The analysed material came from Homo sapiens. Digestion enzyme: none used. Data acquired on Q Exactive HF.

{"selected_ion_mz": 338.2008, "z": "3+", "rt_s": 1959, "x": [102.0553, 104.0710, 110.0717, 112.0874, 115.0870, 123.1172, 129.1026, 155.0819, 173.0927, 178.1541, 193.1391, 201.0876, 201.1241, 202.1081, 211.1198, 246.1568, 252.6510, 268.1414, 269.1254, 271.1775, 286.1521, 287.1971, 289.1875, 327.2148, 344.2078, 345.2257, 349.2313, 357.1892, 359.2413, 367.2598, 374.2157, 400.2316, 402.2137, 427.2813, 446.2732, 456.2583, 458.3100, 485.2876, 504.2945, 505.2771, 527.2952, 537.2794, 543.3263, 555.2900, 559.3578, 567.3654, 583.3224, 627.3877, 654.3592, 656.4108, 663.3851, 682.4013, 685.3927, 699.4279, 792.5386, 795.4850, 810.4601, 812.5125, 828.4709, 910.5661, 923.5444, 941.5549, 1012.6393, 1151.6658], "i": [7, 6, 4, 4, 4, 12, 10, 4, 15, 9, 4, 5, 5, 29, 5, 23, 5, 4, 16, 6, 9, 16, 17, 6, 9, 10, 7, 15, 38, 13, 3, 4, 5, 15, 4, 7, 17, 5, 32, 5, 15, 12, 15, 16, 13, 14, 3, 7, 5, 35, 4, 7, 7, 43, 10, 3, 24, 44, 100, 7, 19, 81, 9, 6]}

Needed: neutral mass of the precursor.
Multiplying (m/z − 1.00728) by 3 gives a neutral mass of 1011.581 Da.

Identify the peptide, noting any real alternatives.
AERPTVARI [secure]

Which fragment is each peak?
941.5549 y8, 812.5125 y7, 359.2413 y3, 656.4108 y6, 923.5444 y8-H2O, 458.3100 y4, 555.2900 b5, 357.1892 b3, 527.2952 a5, 173.0927 a2, 559.3578 y5, 537.2794 b5-H2O, 102.0553 E immonium, 327.2148 internal-VAR, 271.1775 y2-NH3, 201.0876 b2, 654.3592 b6, 112.0874 R-NH3 immonium, 795.4850 y7-NH3